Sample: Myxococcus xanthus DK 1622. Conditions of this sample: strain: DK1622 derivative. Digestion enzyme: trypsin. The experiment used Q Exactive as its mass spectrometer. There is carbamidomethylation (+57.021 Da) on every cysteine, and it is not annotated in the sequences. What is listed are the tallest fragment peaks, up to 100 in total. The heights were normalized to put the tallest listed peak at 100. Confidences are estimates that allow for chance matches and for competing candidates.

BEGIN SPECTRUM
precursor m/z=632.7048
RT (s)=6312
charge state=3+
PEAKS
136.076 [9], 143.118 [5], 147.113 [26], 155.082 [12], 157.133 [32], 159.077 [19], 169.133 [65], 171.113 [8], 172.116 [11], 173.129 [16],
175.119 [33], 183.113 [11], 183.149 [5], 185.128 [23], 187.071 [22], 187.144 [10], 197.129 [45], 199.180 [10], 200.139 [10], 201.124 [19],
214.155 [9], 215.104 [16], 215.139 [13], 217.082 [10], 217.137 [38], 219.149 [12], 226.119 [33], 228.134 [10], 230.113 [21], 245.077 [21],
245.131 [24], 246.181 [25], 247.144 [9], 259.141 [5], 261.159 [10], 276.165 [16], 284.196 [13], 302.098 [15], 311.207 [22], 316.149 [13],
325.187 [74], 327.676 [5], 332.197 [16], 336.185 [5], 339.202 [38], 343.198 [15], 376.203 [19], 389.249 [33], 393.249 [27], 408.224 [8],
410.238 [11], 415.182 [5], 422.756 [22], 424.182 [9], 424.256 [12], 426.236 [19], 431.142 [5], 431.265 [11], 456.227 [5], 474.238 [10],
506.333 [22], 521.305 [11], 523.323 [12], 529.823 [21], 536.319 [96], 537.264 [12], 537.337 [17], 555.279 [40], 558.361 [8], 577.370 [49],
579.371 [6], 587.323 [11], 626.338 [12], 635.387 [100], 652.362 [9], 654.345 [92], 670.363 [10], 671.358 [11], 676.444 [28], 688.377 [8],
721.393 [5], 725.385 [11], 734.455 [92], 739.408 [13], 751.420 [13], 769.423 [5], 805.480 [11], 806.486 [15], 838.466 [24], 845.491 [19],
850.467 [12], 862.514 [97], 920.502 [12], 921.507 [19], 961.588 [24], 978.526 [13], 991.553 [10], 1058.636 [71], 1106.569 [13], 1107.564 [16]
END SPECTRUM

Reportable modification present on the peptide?
None to report.

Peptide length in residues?
It has 18 residues.

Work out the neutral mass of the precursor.
1895.093 Da, calculated as (m/z − 1.00728) × 3.

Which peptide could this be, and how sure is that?
LAPGALSEVPVQVVFLTR
Reliability: 99%

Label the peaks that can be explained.
157.133 a(2), 175.119 y(1), 185.128 b(2), 226.119 int APG, 259.141 y(2)-NH3, 276.165 y(2), 311.207 a(4), 316.149 int SEV, 325.187 int PVQ, 339.202 b(4), 389.249 y(3), 410.238 b(5), 422.756 y(7)-H2O²⁺, 424.256 int VPVQ, 426.236 int PGALS, 521.305 y(9)-NH3²⁺, 523.323 b(6), 529.823 y(9)²⁺, 536.319 y(4), 555.279 int PGALSE, 635.387 y(5), 721.393 b(8)-H2O, 734.455 y(6), 838.466 b(9), 845.491 y(7)-NH3, 862.514 y(7), 961.588 y(8), 1058.636 y(9)
Probably mixed in: MLTQLTVDADEVALFVK, charge 3, m/z 631.67; its peaks: 147.113 y(1), 245.131 b(2), 246.181 y(2), 393.249 y(3), 474.238 b(4), 506.333 y(4), 577.370 y(5), 587.323 b(5), 676.444 y(6), 805.480 y(7), 920.502 y(8), 1106.569 y(10)